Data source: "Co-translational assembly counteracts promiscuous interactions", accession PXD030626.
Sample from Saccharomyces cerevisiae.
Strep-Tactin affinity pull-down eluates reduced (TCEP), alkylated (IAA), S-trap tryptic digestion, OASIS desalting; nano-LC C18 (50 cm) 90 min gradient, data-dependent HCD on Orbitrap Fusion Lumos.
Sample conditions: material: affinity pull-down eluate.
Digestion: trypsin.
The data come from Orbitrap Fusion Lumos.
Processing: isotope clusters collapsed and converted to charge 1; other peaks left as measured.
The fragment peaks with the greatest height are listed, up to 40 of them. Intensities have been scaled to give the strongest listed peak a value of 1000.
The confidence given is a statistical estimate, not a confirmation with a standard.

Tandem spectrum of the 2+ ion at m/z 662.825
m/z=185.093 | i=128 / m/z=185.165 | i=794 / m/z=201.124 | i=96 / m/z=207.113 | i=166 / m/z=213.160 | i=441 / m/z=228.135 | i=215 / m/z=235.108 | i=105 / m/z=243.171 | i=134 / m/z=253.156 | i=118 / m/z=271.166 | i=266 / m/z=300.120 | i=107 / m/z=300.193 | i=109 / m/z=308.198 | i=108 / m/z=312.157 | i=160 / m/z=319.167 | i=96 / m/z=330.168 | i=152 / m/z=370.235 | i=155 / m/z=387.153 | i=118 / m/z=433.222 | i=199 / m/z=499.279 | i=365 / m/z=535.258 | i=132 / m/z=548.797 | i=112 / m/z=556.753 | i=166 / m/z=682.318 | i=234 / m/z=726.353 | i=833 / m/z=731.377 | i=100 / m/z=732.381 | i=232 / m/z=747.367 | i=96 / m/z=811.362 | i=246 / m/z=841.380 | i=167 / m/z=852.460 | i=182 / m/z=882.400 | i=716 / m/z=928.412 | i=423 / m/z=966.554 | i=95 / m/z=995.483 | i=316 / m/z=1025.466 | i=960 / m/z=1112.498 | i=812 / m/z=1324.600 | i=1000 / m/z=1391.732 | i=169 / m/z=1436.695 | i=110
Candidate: LVSPSDPTSYMK 90%
PTMs: none
Theoretical neutral mass: 1323.6381 Da
Share of listed intensity explained: 45%
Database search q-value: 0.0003
Protein: Protein STE12 (STE12, P13574)
Location: 398-409
Protein's organism: Saccharomyces cerevisiae
Observed mass: 1323.635 Da
Residues the ladder does not order: L1-V2, P7-K12
Peak labels: 185.093 internal-SP, 185.165 a2, 213.160 b2, 300.120 internal-PSD, 300.193 b3, 387.153 internal-SPSD, 556.753 y10++, 726.353 y6, 841.380 y7, 928.412 y8, 1025.466 y9, 1112.498 y10